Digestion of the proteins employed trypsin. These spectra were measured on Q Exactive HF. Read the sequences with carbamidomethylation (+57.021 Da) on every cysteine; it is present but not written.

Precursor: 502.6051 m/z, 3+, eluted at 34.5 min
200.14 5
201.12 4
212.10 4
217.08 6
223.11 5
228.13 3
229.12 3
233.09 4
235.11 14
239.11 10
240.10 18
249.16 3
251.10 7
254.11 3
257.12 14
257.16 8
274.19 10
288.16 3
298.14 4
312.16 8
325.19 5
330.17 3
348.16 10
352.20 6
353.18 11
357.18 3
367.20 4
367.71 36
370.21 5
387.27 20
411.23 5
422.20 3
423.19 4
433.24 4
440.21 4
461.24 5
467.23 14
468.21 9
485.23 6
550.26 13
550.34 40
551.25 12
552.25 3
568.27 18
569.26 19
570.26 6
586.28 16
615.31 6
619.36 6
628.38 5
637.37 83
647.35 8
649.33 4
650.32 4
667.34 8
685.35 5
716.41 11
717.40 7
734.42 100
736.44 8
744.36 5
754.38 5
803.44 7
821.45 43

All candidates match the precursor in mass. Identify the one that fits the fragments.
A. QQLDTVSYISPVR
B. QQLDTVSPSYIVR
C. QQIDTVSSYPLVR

QQLDTVSPSYIVR (B). b and y ions matched in the spectrum: 10 for A, 13 for B and 11 for C.

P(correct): 99%
Fragment annotation:
201.12 → internal TV
217.08 → internal DT
223.11 → internal SY-CO
229.12 → internal LD
233.09 → internal SY-H2O
239.11 → b(2)-H2O
240.10 → b(2)-NH3
251.10 → internal SY
257.12 → b(2)
257.16 → y(2)-NH3
274.19 → y(2)
288.16 → internal TVS
312.16 → internal LDT-H2O
330.17 → internal LDT
348.16 → internal PSY
352.20 → b(3)-H2O
353.18 → b(3)-NH3
357.18 → internal QLD
367.71 → y(6)^2+
370.21 → b(3)
387.27 → y(3)
411.23 → y(7)^2+
461.24 → internal PSYI
467.23 → b(4)-H2O
468.21 → b(4)-NH3
485.23 → b(4)
550.34 → y(4)
568.27 → b(5)-H2O
569.26 → b(5)-NH3
586.28 → b(5)
619.36 → y(5)-H2O
637.37 → y(5)
667.34 → b(6)-H2O
685.35 → b(6)
716.41 → y(6)-H2O
734.42 → y(6)
754.38 → b(7)-H2O
803.44 → y(7)-H2O
821.45 → y(7)